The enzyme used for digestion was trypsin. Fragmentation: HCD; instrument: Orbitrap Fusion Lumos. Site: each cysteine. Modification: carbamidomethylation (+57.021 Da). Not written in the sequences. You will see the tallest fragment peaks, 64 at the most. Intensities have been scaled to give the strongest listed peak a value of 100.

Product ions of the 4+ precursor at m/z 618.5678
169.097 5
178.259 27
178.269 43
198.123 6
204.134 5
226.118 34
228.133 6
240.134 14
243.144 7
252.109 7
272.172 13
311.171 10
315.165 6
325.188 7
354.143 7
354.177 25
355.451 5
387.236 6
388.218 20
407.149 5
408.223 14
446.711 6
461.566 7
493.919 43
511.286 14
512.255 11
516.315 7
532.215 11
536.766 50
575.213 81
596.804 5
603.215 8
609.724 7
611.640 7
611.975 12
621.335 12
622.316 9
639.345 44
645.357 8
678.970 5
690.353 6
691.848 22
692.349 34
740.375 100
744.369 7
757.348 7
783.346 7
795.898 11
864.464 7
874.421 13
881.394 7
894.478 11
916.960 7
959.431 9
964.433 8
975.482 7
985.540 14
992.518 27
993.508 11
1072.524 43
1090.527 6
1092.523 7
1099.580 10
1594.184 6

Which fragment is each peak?
204.134: y_2, 388.218: y_4, 516.315: y_5, 645.357: y_6, 975.482: y_10, 1072.524: y_11, 536.766: y_11++, 691.848: y_15++, 461.566: y_15+++, 740.375: y_16++, 493.919: y_16+++, 916.960: y_19++, 611.640: y_19+++, 315.165: b_3, 511.286: b_5, 639.345: b_6, 864.464: b_8, 992.518: b_9, 795.898: y_17-NH3++, 226.118: b_2-H2O, 621.335: b_6-H2O, 622.316: b_6-NH3, 311.171: b_6-H2O++, 169.097: int AP, 228.133: int VQ, 240.134: int PAA, 325.188: int PVQ, 354.177: int QPQ, 408.223: int PPAAA, 611.975: y_19+++ isotope, 692.349: y_15++ isotope

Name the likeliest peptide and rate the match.
DKAPVQPQQPPAAAPGGTDEKPSGK - almost certain, 99%

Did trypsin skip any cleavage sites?
Count: 1. Location: after K2.

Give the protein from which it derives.
26S proteasome non-ATPase regulatory subunit 2 (PSMD2, A0A2I3MC55, Papio anubis), residues 7 to 31.

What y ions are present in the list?
y2, y4, y5, y6, y10, y11, y15, y16 and y19.

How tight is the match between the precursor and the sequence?
The calculated value is m/z 618.5686, and the resulting error is -1.3 ppm.